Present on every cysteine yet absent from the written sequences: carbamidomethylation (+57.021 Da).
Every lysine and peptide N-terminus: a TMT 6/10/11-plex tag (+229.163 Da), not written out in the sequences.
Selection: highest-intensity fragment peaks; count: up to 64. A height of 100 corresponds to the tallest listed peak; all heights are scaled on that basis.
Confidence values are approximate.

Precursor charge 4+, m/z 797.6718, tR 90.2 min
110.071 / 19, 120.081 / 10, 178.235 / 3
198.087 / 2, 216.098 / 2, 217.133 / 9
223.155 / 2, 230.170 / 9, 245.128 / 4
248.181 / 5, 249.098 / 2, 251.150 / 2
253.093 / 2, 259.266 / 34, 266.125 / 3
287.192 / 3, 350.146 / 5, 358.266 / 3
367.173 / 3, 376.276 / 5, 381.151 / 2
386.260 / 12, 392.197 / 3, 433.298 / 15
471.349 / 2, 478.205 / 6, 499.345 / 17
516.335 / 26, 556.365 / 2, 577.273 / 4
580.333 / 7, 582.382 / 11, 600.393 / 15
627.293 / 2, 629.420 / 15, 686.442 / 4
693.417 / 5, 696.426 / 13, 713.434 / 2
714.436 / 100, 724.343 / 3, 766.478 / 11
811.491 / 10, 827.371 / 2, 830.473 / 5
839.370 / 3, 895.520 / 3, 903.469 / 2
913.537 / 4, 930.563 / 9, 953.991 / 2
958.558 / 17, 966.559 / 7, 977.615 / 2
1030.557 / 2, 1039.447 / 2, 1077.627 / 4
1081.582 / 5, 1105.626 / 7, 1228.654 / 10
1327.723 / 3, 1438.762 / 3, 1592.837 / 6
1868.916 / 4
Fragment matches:
mz,ion
110.071,imm H
120.081,imm F
198.087,internal-TN-H2O
216.098,internal-TN
217.133,internal-PF-CO
223.155,internal-HL-CO
230.170,intact tag
245.128,internal-PF
251.150,internal-HL
253.093,internal-DH
266.125,internal-HQ
287.192,b1
350.146,internal-PDH
358.266,a2
376.276,y1
381.151,internal-DHQ
386.260,b2
392.197,internal-PFF
433.298,y2
471.349,a3
478.205,internal-PDHQ
499.345,b3
516.335,y3-CH4SO
577.273,internal-PDHQV
580.333,y3
582.382,b4-H2O
600.393,b4
629.420,y4-CH4SO
686.442,a5
693.417,y4
696.426,b5-H2O
714.436,b5
724.343,internal-PDHQVF
766.478,y5-CH4SO
811.491,b6
830.473,y5
895.520,y6-CH4SO
930.563,a7
958.558,b7
966.559,y7-CH4SO
1030.557,y7
1077.627,a8
1081.582,y8-CH4SO
1105.626,b8
1228.654,y9-CH4SO
1327.723,y10-CH4SO
1592.837,y12-CH4SO
1868.916,y14
Plausible peptides:
1. GVITNPFFLTPDHQVFDAEHLM[Oxidation]GK: 0.99
PTMs: oxidation on M22; Elemental formula: C141[13C]8H225N33[15N]2O40S; Error: +0.1 ppm; Explained intensity: 86%; Bond coverage: 15 of 23; From protein: Inosine-5'-monophosphate dehydrogenase (guaB, P21879); Residues: 94-117; Species: Bacillus subtilis; Neutral mass: 3186.658 Da

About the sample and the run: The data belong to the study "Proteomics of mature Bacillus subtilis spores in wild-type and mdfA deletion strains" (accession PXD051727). The specimen is from Bacillus subtilis PY79. Experimental condition: strain: PY79; material: mature spores; extract: high pH reversed-phase peptide fraction; fraction: 6. The digest was prepared with trypsin. Tandem mass spectra were obtained on Orbitrap Fusion.